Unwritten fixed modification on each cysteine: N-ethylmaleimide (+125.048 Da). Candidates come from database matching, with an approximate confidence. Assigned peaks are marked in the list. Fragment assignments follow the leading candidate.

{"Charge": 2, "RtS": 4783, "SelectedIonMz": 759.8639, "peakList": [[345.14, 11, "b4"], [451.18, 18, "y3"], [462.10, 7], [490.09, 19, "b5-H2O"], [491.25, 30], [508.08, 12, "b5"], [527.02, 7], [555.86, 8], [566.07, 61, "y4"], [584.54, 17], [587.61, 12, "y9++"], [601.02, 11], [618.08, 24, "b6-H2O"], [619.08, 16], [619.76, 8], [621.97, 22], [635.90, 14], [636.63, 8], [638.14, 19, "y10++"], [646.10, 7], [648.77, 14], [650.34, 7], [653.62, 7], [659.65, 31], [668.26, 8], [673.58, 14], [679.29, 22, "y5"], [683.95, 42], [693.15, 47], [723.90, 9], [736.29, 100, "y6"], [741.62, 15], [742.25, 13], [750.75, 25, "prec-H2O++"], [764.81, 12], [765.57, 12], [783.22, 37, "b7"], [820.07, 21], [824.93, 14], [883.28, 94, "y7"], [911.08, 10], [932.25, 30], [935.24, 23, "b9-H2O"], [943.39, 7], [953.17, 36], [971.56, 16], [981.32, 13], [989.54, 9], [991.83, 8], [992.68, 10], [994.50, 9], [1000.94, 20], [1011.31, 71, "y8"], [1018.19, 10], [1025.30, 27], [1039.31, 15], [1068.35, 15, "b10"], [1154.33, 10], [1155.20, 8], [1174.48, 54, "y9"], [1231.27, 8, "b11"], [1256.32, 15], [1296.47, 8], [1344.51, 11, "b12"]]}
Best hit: GDATYQFGIDYLR
P(correct): 99%
Modified residues: none | Cleavages seen: 10 of 12 | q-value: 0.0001 | Neutral mass: 1517.713 Da | Order not shown by the fragments: G1-A3

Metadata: The peptides result from digestion with trypsin. These are CID spectra acquired on Orbitrap Fusion Lumos. Fragment m/z values are accurate only to about 0.5.